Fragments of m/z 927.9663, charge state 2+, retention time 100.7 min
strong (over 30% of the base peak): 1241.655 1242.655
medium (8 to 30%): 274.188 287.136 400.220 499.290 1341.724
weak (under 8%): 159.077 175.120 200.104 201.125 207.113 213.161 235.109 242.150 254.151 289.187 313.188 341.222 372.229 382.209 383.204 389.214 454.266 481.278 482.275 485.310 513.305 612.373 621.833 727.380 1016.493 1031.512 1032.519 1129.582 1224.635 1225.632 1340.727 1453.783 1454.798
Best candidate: none found

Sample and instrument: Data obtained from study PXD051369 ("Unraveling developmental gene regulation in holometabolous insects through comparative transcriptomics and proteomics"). The sample was sourced from Bombyx mori. Sample conditions: material: whole animal; time: pupa, day 3 post-pupation; stage: pupa. Protease used: trypsin. Instrument: Orbitrap Exploris 480 (fragmentation by HCD).